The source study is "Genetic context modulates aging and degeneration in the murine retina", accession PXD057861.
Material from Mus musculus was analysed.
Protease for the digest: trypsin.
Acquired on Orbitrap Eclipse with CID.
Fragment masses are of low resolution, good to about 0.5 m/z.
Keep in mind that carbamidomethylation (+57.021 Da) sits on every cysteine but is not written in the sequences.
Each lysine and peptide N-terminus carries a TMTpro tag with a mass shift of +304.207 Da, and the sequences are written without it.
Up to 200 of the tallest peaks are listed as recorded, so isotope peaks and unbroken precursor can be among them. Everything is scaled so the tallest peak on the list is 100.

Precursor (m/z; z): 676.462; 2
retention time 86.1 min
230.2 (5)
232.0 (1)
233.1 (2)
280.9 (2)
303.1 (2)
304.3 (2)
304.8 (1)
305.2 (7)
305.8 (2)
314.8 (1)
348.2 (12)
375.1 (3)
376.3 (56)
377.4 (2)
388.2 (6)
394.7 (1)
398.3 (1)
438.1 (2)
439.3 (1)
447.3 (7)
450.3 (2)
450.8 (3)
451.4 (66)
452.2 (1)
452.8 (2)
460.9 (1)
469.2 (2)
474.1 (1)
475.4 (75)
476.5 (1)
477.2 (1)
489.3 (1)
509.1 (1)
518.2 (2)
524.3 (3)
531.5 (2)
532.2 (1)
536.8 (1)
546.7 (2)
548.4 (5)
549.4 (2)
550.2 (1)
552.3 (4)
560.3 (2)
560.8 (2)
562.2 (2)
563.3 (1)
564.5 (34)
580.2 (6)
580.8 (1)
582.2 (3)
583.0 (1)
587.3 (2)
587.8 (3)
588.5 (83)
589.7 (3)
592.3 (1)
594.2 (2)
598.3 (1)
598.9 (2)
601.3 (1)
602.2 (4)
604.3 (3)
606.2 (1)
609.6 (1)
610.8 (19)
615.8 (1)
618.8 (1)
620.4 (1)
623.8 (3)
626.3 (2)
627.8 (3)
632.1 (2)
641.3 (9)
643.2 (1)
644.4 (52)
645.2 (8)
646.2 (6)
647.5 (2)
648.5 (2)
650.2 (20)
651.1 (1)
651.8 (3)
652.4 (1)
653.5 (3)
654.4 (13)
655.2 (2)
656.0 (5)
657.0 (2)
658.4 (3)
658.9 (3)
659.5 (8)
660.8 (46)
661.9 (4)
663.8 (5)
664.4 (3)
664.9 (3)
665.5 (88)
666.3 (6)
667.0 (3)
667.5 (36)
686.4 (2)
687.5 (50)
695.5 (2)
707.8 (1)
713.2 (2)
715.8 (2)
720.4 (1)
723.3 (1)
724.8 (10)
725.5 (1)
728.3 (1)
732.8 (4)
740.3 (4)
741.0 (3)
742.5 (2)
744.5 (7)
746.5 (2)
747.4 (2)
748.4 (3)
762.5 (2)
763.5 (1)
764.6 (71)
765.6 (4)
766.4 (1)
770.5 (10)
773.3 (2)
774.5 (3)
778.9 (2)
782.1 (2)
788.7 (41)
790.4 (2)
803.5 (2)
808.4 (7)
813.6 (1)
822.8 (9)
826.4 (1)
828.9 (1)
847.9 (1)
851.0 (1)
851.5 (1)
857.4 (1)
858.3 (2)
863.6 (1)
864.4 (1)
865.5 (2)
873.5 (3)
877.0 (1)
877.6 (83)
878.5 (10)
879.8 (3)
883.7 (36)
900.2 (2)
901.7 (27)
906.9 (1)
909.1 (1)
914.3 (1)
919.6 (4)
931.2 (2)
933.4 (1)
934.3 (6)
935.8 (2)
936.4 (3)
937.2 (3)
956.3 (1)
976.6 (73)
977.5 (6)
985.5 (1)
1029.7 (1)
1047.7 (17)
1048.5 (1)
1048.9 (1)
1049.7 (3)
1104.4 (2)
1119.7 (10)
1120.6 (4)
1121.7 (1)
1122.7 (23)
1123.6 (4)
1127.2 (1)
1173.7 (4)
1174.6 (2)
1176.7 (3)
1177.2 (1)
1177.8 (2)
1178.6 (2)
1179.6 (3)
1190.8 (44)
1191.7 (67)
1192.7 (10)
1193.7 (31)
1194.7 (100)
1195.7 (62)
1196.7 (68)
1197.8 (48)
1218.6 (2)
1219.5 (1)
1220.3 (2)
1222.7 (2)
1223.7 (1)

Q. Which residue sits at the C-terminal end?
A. K = lysine.

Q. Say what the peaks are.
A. 451.4 y1 +K | 564.5 y2 +L | 665.5 y3 +T | 764.6 y4 +V | 877.6 y5 +L | 976.6 y6 +V | 376.3 b1 +A | 475.4 b2 +V | 588.5 b3 +L | 687.5 b4 +V | 788.7 b5 +T | 901.7 b6 +L | 648.5 y3-17 | 746.5 y4-18 | 770.5 b5-18 | 883.7 b6-18 | 348.2 a1 | 447.3 a2 | 659.5 a4 | 667.5 precursor-18^2 | 377.4 b1 isotope | 452.2 y1 isotope | 476.5 b2 isotope | 666.3 y3 isotope | 765.6 y4 isotope | 878.5 y5 isotope | 977.5 y6 isotope

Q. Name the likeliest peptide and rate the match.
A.
  AVLVTLK: very high, 98%

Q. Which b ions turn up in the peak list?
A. b1, b2, b3, b4, b5 and b6.

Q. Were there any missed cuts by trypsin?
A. Zero missed sites.

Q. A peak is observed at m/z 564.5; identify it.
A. Assignment for m/z 564.5: y2, i.e. the last 2 residues (LK), charge 1+.

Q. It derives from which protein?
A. Cyclic nucleotide-gated channel beta-1 (Cngb1, E1AZ71), residues 1093 to 1099 (shared; other genes: 1).